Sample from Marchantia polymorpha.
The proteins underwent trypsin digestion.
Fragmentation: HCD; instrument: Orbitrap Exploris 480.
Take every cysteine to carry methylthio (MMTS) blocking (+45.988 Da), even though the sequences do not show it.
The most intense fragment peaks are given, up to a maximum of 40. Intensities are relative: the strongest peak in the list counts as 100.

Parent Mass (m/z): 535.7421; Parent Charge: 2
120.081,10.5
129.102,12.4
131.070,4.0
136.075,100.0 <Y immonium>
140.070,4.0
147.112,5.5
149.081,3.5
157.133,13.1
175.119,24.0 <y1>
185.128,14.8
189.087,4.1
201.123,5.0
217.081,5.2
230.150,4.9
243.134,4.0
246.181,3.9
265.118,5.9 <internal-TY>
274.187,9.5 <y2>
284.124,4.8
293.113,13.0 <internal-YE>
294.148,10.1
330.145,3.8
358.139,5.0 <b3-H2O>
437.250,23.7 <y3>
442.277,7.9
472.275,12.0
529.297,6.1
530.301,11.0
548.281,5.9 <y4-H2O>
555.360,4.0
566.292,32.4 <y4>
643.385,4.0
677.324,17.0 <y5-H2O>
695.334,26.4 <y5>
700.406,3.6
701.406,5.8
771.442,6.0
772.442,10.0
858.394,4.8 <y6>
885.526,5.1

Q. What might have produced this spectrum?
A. (pyro)-QTYEEYVR (very high, 99%)

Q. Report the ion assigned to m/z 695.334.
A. The m/z 695.334 peak is y5, meaning the last 5 residues (EEYVR), charge 1+.

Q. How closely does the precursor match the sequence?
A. Calculated m/z 535.7431 implies an error of -1.9 ppm.

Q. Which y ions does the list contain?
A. y1, y2, y3, y4, y5 and y6.

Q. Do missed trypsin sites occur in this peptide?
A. None were missed.